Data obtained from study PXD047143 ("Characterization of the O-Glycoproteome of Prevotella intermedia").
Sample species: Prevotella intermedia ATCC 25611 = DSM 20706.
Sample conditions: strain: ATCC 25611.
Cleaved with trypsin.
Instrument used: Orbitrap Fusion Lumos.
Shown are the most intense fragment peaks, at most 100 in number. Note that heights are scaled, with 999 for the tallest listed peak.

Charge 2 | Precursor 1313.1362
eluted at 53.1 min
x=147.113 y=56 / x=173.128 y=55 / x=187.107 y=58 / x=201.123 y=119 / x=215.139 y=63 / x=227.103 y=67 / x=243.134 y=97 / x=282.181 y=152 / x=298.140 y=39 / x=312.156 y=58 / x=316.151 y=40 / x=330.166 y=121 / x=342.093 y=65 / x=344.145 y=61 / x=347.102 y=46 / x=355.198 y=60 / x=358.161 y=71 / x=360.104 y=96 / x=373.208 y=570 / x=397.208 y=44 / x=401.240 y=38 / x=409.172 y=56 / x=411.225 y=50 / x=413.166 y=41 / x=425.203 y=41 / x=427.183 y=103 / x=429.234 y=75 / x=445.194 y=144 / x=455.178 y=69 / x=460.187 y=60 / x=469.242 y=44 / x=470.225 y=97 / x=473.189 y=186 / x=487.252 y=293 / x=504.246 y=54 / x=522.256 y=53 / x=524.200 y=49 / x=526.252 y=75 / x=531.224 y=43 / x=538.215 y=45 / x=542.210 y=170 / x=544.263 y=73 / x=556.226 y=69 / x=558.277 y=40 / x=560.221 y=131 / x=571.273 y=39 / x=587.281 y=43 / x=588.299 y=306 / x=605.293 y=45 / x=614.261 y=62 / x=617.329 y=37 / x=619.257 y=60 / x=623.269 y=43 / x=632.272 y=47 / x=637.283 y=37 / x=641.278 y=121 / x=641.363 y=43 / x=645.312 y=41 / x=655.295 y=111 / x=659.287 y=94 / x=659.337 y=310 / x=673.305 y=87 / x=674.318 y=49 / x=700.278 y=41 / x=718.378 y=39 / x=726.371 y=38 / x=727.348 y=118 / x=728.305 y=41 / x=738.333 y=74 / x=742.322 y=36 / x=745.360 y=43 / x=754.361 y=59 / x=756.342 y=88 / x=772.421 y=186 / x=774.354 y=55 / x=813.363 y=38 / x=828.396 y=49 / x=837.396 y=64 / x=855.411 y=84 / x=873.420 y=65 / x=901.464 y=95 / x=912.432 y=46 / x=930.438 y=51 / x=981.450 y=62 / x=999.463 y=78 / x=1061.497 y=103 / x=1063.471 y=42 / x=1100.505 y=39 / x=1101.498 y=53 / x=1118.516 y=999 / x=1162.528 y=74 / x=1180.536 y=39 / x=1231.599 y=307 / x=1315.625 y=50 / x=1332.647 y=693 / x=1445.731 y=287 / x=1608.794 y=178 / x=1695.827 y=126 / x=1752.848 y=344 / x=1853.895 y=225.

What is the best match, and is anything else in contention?
VSLEN[Deamidated]DLTGSYITIGC[Carbamidomethyl]ELATNPEK 99%

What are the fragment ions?
147.113 y1, 173.128 internal SL-CO, 187.107 b2, 201.123 internal SL, 215.139 internal LT, 227.103 internal PE, 243.134 internal LE, 282.181 b3-H2O, 312.156 internal SLE-H2O, 330.166 internal SLE, 342.093 internal EN[Deamidated]D-H2O, 344.145 internal N[Deamidated]DL, 347.102 internal GC[Carbamidomethyl]E, 355.198 y3-H2O, 358.161 internal LEN[Deamidated], 360.104 internal EN[Deamidated]D, 373.208 y3, 401.240 a4, 409.172 internal TGSY, 411.225 b4-H2O, 429.234 b4, 445.194 internal SLEN[Deamidated], 460.187 internal IGC[Carbamidomethyl]E, 469.242 y4-H2O, 470.225 y4-NH3, 473.189 internal LEN[Deamidated]D, 487.252 y4, 526.252 b5-H2O, 544.263 b5, 571.273 y5-NH3, 588.299 y5, 641.278 b6-H2O, 659.287 b6, 659.337 y6, 754.361 b7-H2O, 772.421 y7, 855.411 b8-H2O, 873.420 b8, 901.464 y8, 912.432 b9-H2O, 930.438 b9, 999.463 b10-H2O, 1061.497 y9, 1100.505 y10-H2O, 1101.498 y10-NH3, 1118.516 y10, 1162.528 b11-H2O, 1180.536 b11, 1231.599 y11, 1315.625 y12-NH3, 1332.647 y12, 1445.731 y13, 1608.794 y14, 1695.827 y15, 1752.848 y16, 1853.895 y17

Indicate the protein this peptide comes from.
Peptidase M16 (CUC04_10990, A0A2G9IDH9), residues 816 to 839 (other genes whose proteins hold it: 13).

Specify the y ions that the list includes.
y1, y3, y4, y5, y6, y7, y8, y9, y10, y11, y12, y13, y14, y15, y16 and y17.

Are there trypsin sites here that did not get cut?
Count: 0.

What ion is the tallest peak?
m/z 1118.516: y10, the last 10 residues (GCELATNPEK), charge 1+.